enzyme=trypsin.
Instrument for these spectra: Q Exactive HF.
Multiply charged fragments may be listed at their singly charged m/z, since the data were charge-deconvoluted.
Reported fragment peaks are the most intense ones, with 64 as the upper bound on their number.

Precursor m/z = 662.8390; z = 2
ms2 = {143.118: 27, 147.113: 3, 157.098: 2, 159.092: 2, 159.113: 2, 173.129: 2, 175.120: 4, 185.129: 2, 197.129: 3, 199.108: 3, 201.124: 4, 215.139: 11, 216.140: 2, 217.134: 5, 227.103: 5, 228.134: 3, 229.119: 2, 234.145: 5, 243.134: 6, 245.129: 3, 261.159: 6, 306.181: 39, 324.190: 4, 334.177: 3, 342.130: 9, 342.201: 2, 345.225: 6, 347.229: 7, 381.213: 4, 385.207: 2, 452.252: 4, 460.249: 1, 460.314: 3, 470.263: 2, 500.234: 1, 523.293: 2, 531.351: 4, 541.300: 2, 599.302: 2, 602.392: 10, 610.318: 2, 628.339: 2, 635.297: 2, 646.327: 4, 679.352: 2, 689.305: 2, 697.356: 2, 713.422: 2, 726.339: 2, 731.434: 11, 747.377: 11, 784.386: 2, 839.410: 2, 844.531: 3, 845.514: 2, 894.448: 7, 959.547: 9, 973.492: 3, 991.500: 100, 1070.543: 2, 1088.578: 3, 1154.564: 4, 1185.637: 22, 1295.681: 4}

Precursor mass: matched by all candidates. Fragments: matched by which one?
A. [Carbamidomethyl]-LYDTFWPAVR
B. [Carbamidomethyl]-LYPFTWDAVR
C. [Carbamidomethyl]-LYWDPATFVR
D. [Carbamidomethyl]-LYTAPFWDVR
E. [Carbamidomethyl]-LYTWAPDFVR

B
Match counts for b and y ions: 5 for A, 10 for B, 4 for C, 4 for D and 4 for E.

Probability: 0.90
Ion assignments:
175.120	y1
345.225	y3
460.249	y4
646.327	y5
747.377	y6
894.448	y7
991.500	y8
1154.564	y9
334.177	b2
679.352	b5
973.492	y8-H2O
143.118	a1
306.181	a2
217.134	internal PF-CO
245.129	internal PF
159.092	immonium W